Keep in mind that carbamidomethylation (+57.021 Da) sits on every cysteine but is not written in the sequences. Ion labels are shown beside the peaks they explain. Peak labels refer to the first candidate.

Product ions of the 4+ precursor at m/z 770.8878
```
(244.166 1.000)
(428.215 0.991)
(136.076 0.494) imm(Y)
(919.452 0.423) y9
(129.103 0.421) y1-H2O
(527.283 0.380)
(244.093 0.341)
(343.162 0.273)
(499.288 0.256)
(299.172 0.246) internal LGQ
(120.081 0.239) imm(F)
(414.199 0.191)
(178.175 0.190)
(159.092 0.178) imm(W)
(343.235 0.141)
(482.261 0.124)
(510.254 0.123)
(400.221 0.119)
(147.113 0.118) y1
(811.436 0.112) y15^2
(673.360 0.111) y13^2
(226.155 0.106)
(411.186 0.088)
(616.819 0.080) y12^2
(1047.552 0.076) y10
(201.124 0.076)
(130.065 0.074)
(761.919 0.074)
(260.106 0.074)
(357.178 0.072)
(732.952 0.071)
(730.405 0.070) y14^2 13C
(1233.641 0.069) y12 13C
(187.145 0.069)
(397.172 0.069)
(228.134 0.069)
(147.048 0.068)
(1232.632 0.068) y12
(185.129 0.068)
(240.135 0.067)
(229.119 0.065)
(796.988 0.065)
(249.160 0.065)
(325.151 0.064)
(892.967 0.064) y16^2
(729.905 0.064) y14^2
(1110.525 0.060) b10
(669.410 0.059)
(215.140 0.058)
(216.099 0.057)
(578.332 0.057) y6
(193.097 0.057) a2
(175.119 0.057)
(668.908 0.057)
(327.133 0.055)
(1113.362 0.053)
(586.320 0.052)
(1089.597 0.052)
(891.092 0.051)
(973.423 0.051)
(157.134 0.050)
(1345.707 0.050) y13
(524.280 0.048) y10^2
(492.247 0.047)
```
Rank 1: GYKFLNTNGDWYYILGQKPEDGGGFLK 90%
Mods: none
Precursor error: +4.6 ppm
Bond coverage: 10 of 26
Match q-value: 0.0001

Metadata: Digestion: trypsin. Mass spectrometer: Orbitrap Fusion Lumos. Fragmentation method: HCD.